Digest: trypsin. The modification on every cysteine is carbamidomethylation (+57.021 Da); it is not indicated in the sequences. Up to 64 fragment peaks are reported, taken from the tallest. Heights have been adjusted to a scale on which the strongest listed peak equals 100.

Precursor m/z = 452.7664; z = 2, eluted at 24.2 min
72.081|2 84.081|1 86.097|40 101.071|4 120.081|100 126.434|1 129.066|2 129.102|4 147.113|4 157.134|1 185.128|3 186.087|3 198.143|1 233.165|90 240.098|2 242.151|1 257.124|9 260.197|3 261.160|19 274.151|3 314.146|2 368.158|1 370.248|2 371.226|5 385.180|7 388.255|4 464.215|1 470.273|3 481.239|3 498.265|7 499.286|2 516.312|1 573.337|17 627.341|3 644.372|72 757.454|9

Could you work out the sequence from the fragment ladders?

Charge 2+ and m/z 452.7664 put the neutral mass of the precursor at 903.518 Da.

Starting from water plus a proton (19.018), the y series reads from the C-terminus:
y1 147.113: +128.095 = K
y2 260.197: +113.084 = L/I
y3 388.255: +128.058 = Q
y4 516.312: +128.057 = Q
y5 573.337: +57.025 = G
y6 644.372: +71.035 = A
y7 757.454: +113.082 = L/I
Gap between the last y ion and the whole peptide (MH+): 147.07 = F

The peptide comes out as FLAGQQLK, calculated mass 903.518 Da. Telling L from I takes more than these masses.

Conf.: 99%
Annotation:
- 147.113: y1
- 260.197: y2
- 388.255: y3
- 516.312: y4
- 573.337: y5
- 644.372: y6
- 757.454: y7
- 261.160: b2
- 129.102: y1-H2O
- 371.226: y3-NH3
- 499.286: y4-NH3
- 627.341: y6-NH3
- 233.165: a2
- 129.066: internal AG
- 157.134: internal LA-CO
- 185.128: internal LA
- 186.087: internal GQ
- 242.151: internal QL
- 257.124: internal QQ
- 314.146: internal GQQ
- 385.180: internal AGQQ
- 84.081: K-NH3 immonium
- 86.097: L/I immonium
- 101.071: Q immonium
- 120.081: F immonium